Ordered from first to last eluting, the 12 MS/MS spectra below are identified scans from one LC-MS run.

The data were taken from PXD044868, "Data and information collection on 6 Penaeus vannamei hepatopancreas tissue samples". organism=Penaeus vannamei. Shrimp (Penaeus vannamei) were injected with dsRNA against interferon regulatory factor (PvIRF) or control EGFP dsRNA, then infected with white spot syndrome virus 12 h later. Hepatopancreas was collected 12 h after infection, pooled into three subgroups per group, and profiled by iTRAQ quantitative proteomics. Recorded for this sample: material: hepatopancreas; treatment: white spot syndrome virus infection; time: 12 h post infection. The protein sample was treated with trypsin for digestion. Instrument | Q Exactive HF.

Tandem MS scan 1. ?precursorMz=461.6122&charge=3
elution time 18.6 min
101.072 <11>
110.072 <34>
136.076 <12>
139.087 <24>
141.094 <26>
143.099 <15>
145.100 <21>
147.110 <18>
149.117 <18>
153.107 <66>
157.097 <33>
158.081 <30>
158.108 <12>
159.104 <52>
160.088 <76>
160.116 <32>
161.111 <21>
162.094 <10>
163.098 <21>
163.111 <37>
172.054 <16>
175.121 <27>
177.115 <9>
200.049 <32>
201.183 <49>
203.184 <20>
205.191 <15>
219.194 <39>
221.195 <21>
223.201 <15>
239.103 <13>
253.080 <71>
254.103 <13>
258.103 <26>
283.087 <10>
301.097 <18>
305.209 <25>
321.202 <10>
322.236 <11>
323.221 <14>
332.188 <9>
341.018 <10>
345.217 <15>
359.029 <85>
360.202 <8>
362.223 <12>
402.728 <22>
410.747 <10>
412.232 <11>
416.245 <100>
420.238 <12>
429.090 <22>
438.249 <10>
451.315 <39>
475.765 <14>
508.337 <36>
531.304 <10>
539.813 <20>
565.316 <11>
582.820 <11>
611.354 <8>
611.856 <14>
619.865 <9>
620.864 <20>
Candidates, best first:
* (+304.21)-DRLDAGK(+304.21)	fairly confident, 90%
Fragment ions:
whole tag	305.209
b3++	345.217
b4++	402.728
b1	420.238
b5++	438.249
y1	451.315
y2	508.337

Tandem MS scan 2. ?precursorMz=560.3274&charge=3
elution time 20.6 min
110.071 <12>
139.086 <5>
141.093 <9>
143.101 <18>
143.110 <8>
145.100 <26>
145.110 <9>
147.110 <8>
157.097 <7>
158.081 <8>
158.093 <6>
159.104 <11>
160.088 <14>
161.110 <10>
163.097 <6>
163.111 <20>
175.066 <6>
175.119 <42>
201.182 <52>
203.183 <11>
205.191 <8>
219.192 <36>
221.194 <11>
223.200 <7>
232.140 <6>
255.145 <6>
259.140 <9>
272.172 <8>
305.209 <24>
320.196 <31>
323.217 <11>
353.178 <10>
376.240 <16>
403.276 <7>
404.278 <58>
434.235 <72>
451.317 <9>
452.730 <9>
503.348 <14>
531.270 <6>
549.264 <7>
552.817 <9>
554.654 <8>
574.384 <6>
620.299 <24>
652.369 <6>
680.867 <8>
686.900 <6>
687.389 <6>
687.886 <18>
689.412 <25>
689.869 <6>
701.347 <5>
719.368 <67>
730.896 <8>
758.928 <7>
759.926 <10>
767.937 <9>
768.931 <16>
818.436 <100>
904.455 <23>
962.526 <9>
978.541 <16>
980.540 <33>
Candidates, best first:
* (+304.21)-ALNENEK(+304.21)PR	fairly confident, 90%
Fragment ions:
y1-NH3	158.093
y1	175.119
y2-NH3	255.145
y2	272.172
precursor-NH3+++	554.654
y8++	652.369

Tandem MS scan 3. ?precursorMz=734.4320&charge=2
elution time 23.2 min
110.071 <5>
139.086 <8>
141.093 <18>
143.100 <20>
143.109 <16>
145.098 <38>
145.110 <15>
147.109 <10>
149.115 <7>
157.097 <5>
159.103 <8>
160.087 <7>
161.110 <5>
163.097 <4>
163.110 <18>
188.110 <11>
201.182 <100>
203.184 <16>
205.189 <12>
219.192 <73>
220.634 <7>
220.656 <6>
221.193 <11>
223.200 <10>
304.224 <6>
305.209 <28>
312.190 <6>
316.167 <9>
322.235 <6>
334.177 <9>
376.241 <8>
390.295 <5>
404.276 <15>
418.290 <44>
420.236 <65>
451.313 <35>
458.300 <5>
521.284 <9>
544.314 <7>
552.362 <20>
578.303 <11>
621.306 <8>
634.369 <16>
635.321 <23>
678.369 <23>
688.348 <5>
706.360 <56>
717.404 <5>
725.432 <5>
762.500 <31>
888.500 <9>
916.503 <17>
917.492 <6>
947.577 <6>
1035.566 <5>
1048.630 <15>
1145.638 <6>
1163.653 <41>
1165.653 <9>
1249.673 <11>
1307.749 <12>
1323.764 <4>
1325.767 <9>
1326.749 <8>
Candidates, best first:
* (+304.21)-DTGGAPITK(+304.21)	confident, 99%
Fragment ions:
whole tag	305.209
internal PIT	312.190
b1	420.236
y1	451.313
b2	521.284
y2	552.362
b3	578.303
b4	635.321
a5	678.369
b5-H2O	688.348
b5	706.360
precursor-H2O++	725.432
y4	762.500
a7	888.500
b7	916.503
y7	947.577
y8	1048.630

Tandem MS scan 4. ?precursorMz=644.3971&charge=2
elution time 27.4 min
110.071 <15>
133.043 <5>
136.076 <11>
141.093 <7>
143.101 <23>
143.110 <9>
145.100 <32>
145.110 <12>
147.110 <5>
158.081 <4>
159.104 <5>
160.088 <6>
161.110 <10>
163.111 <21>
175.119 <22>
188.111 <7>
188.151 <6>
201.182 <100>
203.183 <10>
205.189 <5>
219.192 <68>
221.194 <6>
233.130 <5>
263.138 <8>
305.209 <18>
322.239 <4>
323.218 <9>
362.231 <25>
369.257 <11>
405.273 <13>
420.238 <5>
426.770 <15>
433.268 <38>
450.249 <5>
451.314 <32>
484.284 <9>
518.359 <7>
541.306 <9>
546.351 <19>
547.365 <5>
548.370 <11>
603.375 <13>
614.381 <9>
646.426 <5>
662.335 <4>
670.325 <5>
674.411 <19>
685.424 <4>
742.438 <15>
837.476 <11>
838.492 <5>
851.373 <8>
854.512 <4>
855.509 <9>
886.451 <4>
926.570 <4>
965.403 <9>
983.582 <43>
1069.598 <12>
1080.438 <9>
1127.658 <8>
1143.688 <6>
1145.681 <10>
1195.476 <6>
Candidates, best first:
* (+304.21)-GAIGAYK(+304.21)	confident, 99%
Fragment ions:
imm. Y	136.076
whole tag	305.209
b1	362.231
a2	405.273
b2	433.268
y1	451.314
a3	518.359
b3	546.351
b4	603.375
y2	614.381
b5	674.411
y3	685.424
y4	742.438
b6	837.476
y5-NH3	838.492
y5	855.509
y6	926.570

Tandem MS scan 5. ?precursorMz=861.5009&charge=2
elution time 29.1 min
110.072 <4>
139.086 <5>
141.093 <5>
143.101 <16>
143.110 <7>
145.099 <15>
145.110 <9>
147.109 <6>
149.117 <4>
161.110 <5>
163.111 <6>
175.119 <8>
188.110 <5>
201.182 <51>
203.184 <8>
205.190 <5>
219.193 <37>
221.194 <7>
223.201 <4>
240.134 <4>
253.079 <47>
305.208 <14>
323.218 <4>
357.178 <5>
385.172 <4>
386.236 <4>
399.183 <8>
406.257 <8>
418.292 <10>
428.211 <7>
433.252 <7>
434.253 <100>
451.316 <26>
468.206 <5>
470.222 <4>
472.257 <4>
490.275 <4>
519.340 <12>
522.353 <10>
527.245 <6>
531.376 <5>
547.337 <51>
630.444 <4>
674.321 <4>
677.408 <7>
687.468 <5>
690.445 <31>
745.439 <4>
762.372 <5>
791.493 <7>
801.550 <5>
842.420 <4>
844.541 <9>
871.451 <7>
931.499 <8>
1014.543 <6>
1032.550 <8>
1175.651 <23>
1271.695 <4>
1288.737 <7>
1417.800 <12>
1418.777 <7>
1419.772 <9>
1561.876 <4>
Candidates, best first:
* (+304.21)-ELPTGETPAAK(+304.21)	confident, 99%
Fragment ions:
internal PAA	240.134
internal PTGE	385.172
internal ETPA	399.183
a1	406.257
b1	434.253
y1	451.316
a2	519.340
y2	522.353
b2	547.337
y4	690.445
b4	745.439
y5	791.493
b6	931.499
b7-H2O	1014.543
b7	1032.550
y9	1175.651
y10	1288.737

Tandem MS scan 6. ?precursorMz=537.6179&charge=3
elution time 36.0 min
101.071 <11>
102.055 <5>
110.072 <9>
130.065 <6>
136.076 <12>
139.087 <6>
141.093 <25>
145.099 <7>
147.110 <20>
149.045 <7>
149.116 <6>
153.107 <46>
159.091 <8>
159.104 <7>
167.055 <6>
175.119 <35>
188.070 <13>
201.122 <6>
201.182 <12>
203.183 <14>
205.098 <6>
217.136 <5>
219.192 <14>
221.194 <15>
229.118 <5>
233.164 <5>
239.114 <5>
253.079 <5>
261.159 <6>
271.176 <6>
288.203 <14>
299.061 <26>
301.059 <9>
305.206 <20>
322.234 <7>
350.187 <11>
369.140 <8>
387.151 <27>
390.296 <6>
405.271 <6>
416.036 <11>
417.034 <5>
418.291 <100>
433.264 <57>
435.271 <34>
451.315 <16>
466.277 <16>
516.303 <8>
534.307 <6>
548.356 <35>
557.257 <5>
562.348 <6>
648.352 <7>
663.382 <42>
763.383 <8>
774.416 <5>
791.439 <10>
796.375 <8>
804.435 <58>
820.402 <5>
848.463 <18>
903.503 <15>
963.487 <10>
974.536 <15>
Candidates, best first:
* (+304.21)-QTNDGQDLFIR	confident, 99%
Fragment ions:
imm. Q	101.071
y1	175.119
y2-NH3	271.176
y2	288.203
a1	405.271
b1	433.264
y3	435.271
b2-H2O	516.303
y4	548.356
b3	648.352
y5	663.382
b4	763.383
y6-NH3	774.416
y6	791.439
b5	820.402
y7	848.463
y8	963.487

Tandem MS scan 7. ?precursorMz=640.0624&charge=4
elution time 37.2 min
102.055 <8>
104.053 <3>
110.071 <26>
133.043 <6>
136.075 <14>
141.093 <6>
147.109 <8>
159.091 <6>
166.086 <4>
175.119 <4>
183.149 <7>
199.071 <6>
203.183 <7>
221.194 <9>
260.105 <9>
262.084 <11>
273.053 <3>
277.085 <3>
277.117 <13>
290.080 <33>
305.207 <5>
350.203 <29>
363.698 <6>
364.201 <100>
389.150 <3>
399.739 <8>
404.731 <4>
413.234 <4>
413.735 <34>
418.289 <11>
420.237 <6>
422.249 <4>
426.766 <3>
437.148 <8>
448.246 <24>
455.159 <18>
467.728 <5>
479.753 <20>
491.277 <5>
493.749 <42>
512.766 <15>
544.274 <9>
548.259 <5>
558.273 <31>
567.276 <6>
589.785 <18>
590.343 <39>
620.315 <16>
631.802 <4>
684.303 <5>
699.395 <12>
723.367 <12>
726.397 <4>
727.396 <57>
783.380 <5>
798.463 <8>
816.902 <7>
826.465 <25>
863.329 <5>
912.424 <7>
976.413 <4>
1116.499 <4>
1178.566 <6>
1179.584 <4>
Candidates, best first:
* (+304.21)-DAEYEAGEPIPFHIHEQDR	fairly confident, 90%
Fragment ions:
imm. E	102.055
imm. H	110.071
imm. Y	136.075
y1	175.119
b1	420.237
y7++	467.728
b2	491.277
y9++	589.785
b3	620.315
y5	684.303
b4	783.380
b5	912.424
y9	1178.566

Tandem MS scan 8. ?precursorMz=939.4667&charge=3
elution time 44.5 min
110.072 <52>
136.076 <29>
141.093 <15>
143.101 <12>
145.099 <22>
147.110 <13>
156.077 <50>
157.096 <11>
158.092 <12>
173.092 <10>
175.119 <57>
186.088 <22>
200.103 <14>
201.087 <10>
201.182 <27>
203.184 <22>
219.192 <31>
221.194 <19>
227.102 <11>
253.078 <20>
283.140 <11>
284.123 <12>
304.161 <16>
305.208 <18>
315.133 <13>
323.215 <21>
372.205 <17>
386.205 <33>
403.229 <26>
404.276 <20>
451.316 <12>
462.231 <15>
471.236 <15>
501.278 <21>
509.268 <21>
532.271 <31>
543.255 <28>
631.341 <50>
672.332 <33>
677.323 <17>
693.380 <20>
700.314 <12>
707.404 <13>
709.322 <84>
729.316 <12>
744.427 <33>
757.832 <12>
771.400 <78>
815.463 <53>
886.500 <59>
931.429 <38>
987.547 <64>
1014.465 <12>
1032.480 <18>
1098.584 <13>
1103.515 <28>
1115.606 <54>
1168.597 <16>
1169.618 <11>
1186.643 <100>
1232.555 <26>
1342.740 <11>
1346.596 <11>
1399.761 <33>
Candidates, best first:
* (+304.21)-GM(+15.99)YVC(+57.02)TAENAGGVAQTAAIVEVER	confident, 99%
Fragment ions:
imm. Y	136.076
internal GV	157.096
y1-NH3	158.092
internal TA	173.092
y1	175.119
internal NA	186.088
internal AQ	200.103
internal AE	201.087
y2	304.161
internal AEN	315.133
y3-NH3	386.205
y3	403.229
b2	509.268
y4	532.271
y5	631.341
b3	672.332
b4-CH4SO	707.404
y6	744.427
b4	771.400
y7	815.463
y8	886.500
b5	931.429
y9	987.547
b6-H2O	1014.465
b6	1032.480
y10-NH3	1098.584
b7	1103.515
y10	1115.606
y11-NH3	1169.618
y11	1186.643
b8	1232.555
y13	1342.740
b9	1346.596
y14	1399.761

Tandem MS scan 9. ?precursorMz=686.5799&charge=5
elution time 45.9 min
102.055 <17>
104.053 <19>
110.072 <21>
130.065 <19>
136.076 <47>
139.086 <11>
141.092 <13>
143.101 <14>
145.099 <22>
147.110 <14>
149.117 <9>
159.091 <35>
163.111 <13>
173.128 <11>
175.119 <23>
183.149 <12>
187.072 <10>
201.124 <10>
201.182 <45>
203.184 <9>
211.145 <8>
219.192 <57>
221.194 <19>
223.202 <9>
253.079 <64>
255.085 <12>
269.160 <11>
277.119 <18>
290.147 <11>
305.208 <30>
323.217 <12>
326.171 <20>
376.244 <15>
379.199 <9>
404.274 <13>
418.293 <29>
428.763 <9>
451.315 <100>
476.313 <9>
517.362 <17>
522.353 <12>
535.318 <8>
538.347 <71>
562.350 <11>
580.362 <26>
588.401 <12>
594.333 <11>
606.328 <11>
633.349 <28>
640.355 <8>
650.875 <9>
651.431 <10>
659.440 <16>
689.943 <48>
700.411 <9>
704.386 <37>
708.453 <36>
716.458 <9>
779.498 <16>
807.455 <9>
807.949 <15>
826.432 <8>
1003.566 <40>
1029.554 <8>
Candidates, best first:
* (+304.21)-AAGEAPLDVTVMDANYQPVK(+304.21)LDAK(+304.21)	fairly confident, 90%
Fragment ions:
imm. E	102.055
imm. M	104.053
imm. Y	136.076
internal PLD	326.171
b1	376.244
y1	451.315
a3	476.313
y2	522.353
b4	633.349
y7++	689.943
b5	704.386
b8	1029.554

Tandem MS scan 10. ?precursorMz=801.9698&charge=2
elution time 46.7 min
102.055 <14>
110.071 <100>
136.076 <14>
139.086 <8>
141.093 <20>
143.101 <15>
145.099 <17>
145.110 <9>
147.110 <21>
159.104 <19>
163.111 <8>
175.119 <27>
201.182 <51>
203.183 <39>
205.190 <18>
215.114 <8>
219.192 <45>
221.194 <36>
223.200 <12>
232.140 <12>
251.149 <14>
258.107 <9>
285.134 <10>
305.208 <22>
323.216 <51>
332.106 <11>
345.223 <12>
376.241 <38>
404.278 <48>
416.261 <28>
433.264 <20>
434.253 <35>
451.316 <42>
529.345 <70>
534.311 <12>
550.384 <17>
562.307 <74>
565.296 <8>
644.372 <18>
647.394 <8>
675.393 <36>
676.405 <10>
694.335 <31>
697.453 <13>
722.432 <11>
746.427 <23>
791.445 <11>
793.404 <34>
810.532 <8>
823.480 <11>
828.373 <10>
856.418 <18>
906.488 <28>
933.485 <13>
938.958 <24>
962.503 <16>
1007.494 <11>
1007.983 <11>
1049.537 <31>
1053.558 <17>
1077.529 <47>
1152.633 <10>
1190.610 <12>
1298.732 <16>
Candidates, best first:
* (+304.21)-EMEVIFVK(+304.21)	confident, 99%
Fragment ions:
imm. E	102.055
b1	434.253
y1	451.316
y2	550.384
b2	565.296
b3	694.335
y3	697.453
b4	793.404
y4	810.532
b5	906.488
b6	1053.558
b7	1152.633

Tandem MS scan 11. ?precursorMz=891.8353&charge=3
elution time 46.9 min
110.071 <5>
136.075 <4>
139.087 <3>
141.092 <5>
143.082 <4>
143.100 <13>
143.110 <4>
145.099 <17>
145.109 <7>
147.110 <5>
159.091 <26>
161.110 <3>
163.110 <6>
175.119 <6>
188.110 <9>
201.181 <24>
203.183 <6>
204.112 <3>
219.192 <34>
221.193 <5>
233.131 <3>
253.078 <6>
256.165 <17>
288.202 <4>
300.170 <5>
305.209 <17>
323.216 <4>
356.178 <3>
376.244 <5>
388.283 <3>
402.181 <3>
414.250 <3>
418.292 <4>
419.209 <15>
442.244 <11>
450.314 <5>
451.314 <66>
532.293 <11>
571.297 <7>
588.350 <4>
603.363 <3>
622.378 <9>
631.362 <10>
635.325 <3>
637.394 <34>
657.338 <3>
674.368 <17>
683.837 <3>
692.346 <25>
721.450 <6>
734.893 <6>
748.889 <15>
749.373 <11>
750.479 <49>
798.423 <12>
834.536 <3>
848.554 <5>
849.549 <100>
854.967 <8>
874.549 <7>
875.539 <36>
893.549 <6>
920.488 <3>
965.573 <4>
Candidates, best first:
* (+304.21)-ELRDHADQNIVIMLVGNK(+304.21)	confident, 99%
Fragment ions:
imm. H	110.071
y1	451.314
b7++	571.297
y3	622.378
b8++	635.325
y9-NH3++	637.394
b9-NH3++	683.837
b9++	692.346
y4	721.450
b10++	748.889
b11++	798.423
y5	834.536
b12++	854.967
b13++	920.488
y6	965.573

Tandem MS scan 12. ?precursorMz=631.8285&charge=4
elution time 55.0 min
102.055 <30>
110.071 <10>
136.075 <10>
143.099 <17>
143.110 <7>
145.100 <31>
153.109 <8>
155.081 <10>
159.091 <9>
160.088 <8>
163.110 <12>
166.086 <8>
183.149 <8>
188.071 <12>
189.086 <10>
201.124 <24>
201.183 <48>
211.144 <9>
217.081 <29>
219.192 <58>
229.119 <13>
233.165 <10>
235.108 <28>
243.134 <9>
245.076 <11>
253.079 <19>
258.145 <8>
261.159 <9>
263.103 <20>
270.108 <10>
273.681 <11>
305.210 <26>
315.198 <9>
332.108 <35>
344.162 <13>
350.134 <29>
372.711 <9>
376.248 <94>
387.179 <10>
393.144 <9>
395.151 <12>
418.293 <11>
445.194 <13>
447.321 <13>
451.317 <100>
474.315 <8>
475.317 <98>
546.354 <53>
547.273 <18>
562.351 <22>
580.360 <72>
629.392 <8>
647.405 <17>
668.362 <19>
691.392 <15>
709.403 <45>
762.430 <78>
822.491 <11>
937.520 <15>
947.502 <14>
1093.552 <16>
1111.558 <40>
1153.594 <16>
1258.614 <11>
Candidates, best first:
* (+304.21)-AVATDFSDFLSEDLEEK(+304.21)	confident, 99%
Fragment ions:
imm. E	102.055
internal TD-CO	189.086
internal LS	201.124
internal TD	217.081
internal DL	229.119
internal FL-CO	233.165
internal FS	235.108
internal LE	243.134
internal ED	245.076
internal FL	261.159
internal DF	263.103
whole tag	305.210
internal SED	332.108
internal DFS	350.134
b1	376.248
internal LSED	445.194
a2	447.321
y1	451.317
b2	475.317
b3	546.354
y2-H2O	562.351
y2	580.360
b4-H2O	629.392
b4	647.405
y3-H2O	691.392
y3	709.403
b5	762.430
y4	822.491
y5	937.520
b8-H2O	1093.552
b8	1111.558
y7	1153.594
b9	1258.614